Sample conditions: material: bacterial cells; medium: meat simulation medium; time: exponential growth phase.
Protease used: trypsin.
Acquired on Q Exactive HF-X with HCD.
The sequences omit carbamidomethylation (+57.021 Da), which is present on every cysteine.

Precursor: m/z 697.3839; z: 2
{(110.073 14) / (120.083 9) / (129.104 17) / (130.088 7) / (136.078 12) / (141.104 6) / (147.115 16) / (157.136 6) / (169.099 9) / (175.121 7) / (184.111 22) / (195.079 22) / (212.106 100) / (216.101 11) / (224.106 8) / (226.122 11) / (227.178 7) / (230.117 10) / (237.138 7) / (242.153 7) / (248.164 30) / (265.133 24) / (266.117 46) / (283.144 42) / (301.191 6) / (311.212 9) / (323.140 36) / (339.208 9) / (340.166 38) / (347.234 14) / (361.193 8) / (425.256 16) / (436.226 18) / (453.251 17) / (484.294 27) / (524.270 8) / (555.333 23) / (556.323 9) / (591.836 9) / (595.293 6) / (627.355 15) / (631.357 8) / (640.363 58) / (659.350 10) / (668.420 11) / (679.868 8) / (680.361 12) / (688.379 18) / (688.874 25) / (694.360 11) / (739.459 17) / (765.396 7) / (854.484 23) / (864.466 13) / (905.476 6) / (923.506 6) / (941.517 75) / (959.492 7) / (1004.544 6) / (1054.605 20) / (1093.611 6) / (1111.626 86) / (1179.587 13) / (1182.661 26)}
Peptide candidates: {"NPAGLSDALAHVTK": "high, 99%"}
Modified residues: none
Precursor mass error: +12.3 ppm
From protein: Alanine--tRNA ligase (alaS, A0A7Z8CXM3)
Residues: 863-876
Taxon: Carnobacterium divergens
Measured neutral mass: 1392.753 Da
Residues the ladder does not order: none
What each peak is: 110.073 is imm(H), 129.104 is y1-H2O, 130.088 is y1-NH3, 141.104 is PA-CO internal, 147.115 is y1, 169.099 is PA internal, 184.111 is a2, 195.079 is b2-NH3, 212.106 is b2, 226.122 is PAG internal, 237.138 is HV internal, 242.153 is AGL internal, 248.164 is y2, 265.133 is b3-H2O, 266.117 is b3-NH3, 283.144 is b3, 323.140 is b4-NH3, 339.208 is PAGL internal, 340.166 is b4, 347.234 is y3, 425.256 is a5, 436.226 is b5-NH3, 453.251 is b5, 484.294 is y4, 524.270 is b11++, 555.333 is y5, 591.836 is y12++, 631.357 is y13-H2O++, 640.363 is y13++, 668.420 is y6, 688.379 is parent-H2O++, 688.874 is parent-NH3++, 739.459 is y7, 854.484 is y8, 923.506 is y9-H2O, 941.517 is y9, 1054.605 is y10, 1093.611 is y11-H2O, 1111.626 is y11, 1182.661 is y12